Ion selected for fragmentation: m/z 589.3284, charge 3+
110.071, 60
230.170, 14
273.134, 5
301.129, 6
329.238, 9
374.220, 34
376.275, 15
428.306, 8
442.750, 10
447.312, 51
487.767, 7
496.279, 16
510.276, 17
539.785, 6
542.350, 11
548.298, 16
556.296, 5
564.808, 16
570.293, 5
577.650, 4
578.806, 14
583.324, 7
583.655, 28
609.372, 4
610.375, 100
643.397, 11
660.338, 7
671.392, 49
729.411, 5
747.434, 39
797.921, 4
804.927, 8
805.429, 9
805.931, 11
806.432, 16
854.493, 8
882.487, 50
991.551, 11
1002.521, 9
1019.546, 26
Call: [TMT6plex]-VVNEPNHHYAK[TMT6plex] (confidence 99%)
Molecular formula: C74[13C]8H126N20[15N]2O21
Calculated monoisotopic mass: 1764.9677 Da
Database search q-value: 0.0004
From protein: L-glutamate gamma-semialdehyde dehydrogenase (CTHT_0060010, G0SEX2)
Protein's organism: Chaetomium thermophilum
Observed mass: 1764.963 Da
Stretches of unproven order: P5-N6
Ion assignments:
  110.07 imm. H
  230.17 cleaved tag
  273.13 HY-CO internal
  301.13 HY internal
  329.24 b1
  374.22 y4²⁺
  376.28 y1
  428.31 b2
  442.75 y5²⁺
  447.31 y2
  510.28 b7²⁺
  539.79 y7-NH3²⁺
  542.35 b3
  548.30 y7²⁺
  570.29 b8-NH3²⁺
  578.81 b8²⁺
  583.32 precursor-H2O³⁺
  583.66 precursor-NH3³⁺
  610.38 y3
  643.40 a4
  660.34 b9²⁺
  671.39 b4
  747.43 y4
  854.49 a6
  882.49 b6
  991.55 a7
  1002.52 b7-NH3
  1019.55 b7

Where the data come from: The sample derives from Thermochaetoides thermophila. Experimental condition: strain: CGMCC 3.17990; material: mycelium; medium: CCM medium; time: 3 days growth; temperature: 30, 50 and 55 °C mixed in one TMT set; fraction: 2. Protein digestion was performed with trypsin. Mass spectrometer: Q Exactive Plus. Fragmentation method: HCD.